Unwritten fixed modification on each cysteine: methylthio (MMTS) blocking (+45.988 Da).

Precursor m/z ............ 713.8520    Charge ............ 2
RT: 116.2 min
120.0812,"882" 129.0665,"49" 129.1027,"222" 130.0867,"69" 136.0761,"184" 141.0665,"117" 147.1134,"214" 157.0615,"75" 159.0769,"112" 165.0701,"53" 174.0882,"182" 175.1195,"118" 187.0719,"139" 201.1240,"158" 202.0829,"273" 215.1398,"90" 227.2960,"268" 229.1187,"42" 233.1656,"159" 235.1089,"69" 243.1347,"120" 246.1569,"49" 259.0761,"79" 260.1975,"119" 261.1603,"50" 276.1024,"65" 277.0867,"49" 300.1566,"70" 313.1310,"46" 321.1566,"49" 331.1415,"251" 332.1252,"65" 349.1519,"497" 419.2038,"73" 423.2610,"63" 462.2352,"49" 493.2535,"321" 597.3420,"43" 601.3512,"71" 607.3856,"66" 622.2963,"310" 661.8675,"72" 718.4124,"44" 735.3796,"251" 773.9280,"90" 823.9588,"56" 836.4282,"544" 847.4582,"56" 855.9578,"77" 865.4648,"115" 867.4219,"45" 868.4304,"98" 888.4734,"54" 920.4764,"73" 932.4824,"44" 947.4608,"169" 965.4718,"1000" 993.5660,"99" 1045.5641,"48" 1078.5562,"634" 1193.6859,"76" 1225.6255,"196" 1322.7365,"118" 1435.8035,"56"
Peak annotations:
mz,ion
965.47,y8
120.08,imm F
1078.56,y9
836.43,y7
349.15,b3
493.25,y4
622.30,y5
202.08,b2
735.38,y6
331.14,b3-H2O
1225.63,y10
174.09,a2
947.46,y8-H2O
233.17,int. FI-CO
187.07,int. EG
243.13,int. IE
175.12,y1
159.08,int. EG-CO
215.14,int. TL
419.20,y3-NH3
300.16,int. LEG
235.11,int. SF
332.13,b3-NH3
261.16,int. FI
321.16,a3
246.16,y2
462.24,b4
Best candidate: NSFIETLEGW[+3.9949]AR
How sure: 90%
PTMs: oxidation to kynurenine on W10; Chemical formula: C63H95N17O21; Share of listed intensity explained: 67%; Bonds covered: 9 of 11; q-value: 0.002; Precursor neutral mass: 1425.689 Da; Residues whose order the peaks leave open: N1-S2, G9-W10

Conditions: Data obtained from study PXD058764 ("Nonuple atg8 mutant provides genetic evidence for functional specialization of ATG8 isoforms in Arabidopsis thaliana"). The sample was obtained from Arabidopsis thaliana. Sample conditions: strain: Col-0; material: seedlings, 7-day-old; extract: streptavidin pull-down of biotinylated proteins, on-bead trypsin digest. Protein digestion was performed with trypsin. Setup: Orbitrap Exploris 480, HCD.